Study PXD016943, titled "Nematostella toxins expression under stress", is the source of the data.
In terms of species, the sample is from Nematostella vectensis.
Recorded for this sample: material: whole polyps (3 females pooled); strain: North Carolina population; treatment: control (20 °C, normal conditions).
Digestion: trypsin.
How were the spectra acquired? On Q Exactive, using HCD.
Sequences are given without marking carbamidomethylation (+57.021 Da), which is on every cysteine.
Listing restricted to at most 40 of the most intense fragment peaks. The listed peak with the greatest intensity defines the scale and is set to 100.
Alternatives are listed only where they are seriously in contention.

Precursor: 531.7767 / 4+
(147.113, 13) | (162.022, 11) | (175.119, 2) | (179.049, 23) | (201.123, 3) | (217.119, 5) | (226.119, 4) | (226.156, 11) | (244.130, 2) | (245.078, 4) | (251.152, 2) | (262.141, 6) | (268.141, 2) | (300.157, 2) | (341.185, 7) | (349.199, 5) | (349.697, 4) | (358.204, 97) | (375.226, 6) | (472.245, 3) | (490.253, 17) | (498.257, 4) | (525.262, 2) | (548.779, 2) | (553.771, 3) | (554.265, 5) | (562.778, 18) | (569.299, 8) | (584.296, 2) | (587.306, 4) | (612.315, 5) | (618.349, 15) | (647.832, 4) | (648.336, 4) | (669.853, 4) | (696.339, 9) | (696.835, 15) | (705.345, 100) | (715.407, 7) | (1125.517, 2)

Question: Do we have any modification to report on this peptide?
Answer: No.

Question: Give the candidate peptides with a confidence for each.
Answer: QRPREEQAEVADPKDLDK (99%)

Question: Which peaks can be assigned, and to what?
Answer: y1 at 147.11, y2 at 262.14, y3 at 375.23, y4 at 490.25, y5 at 618.35, y6 at 715.41, y6^2+ at 358.20, b8^2+ at 498.26, b9^2+ at 562.78, b10^2+ at 612.32, b11^2+ at 647.83, b12^2+ at 705.35, y2-18 at 244.13, y4-18 at 472.25, y6-18^2+ at 349.20, b2-17 at 268.14, b9-18^2+ at 553.77, b9-17^2+ at 554.27, b12-18^2+ at 696.34, b12-17^2+ at 696.84, int PK at 226.16, int AEV at 300.16, int DPK at 341.19, int PKDLD at 569.30, b11^2+ 13C at 648.34

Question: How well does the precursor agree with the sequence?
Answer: Compared with the calculated m/z (531.7725), the error amounts to +8.0 ppm.

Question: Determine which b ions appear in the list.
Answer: b8, b9, b10, b11 and b12.

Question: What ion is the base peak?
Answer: m/z 705.345 is b12^2+: the first 12 residues (QRPREEQAEVAD), charge 2+.